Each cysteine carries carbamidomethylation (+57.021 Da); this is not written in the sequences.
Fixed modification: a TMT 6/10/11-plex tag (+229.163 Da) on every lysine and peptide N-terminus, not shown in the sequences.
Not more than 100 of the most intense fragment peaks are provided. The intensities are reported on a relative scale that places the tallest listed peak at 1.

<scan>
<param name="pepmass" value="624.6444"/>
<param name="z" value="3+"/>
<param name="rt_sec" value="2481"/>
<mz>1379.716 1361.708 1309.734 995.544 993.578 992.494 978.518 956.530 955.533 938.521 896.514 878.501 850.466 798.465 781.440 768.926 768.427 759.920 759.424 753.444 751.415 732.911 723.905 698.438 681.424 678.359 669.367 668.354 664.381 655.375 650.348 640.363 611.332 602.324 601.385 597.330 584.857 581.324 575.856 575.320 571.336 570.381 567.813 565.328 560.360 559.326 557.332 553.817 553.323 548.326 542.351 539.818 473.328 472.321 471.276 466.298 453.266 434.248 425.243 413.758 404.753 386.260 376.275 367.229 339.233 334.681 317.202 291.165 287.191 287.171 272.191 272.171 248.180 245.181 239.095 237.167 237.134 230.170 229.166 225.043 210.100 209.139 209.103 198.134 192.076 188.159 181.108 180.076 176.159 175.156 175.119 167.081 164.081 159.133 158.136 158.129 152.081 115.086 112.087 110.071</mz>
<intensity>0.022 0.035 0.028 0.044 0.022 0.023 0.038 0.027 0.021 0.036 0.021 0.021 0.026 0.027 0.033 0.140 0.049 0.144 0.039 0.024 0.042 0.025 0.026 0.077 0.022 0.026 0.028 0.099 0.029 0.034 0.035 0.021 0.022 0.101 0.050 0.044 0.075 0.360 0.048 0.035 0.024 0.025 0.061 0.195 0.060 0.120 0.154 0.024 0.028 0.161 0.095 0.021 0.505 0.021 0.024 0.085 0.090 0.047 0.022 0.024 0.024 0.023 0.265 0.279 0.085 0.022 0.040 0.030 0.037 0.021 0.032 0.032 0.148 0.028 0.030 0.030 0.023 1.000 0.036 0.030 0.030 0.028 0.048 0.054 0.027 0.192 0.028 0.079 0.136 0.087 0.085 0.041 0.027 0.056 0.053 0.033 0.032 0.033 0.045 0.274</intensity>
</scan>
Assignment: HVDSLS(ph)QRS(ph)PK
Probability correct: 99%
Other candidates: none found
Mass error: +0.2 ppm; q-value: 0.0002; From protein: Septin-9 (SEPTIN9, Q9UHD8); Species: Homo sapiens; Precursor neutral mass: 1870.911 Da; Order not shown by the fragments: S6-S9
Fragment assignments:
  110.071 Imm-H
  112.087 Imm-R-NH3
  230.170 tag ion
  237.167 y2^2
  291.165 b3^2
  334.681 b4^2
  339.233 a1
  367.229 b1
  376.275 y1
  413.758 y5-H3PO4^2
  466.298 b2
  473.328 y2
  542.351 y3-H3PO4
  553.323 a3
  567.813 b8-H3PO4^2
  581.324 b3
  640.363 a4
  650.348 b4-H2O
  668.354 b4
  753.444 a5
  781.440 b5
  850.466 b6-H3PO4
  978.518 b7-H3PO4

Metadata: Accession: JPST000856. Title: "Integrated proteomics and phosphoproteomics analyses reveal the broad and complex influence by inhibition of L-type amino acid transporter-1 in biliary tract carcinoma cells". Sample origin: Homo sapiens. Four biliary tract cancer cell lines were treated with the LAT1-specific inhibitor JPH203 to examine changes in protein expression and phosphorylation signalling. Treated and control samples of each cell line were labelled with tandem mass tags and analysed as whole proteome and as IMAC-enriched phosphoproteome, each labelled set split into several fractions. Recorded for this sample: strain: KKU-100; material: biliary tract cancer cells; extract: IMAC phosphopeptide enrichment. The protease here was trypsin. Instrument | Q Exactive.